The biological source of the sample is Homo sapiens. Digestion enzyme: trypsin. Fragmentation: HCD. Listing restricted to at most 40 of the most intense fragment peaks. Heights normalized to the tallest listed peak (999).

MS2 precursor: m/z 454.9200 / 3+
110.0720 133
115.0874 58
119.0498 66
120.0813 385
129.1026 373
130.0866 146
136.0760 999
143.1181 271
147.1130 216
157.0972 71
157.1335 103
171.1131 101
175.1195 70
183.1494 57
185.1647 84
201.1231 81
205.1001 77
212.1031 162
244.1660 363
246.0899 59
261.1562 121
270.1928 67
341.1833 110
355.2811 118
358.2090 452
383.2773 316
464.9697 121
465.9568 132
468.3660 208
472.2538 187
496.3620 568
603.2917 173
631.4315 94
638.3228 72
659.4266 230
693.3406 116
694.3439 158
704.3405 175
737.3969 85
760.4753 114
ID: RILLYTMNPNK
Estimated probability: 90%
Modifications: none
Calculated monoisotopic mass: 1361.7489 Da
Error: -7.9 ppm
Bond coverage: 9 of 10
Protein match: General transcription and DNA repair factor IIH helicase/translocase subunit XPB (ERCC3, P19447)
Organism: Homo sapiens
Precursor neutral mass: 1361.738 Da
Assignments: Y immonium 136.08, b4 496.36, y3 358.21, y1-H2O 129.10, b3 383.28, b5 659.43, y1 147.11, a4 468.37, y4 472.25, y6 704.34, y5 603.29, NP internal 212.10, y1-NH3 130.09, y2 261.16, a3 355.28, b6 760.48, y3-NH3 341.18, a5 631.43, b2 270.19, MN internal 246.09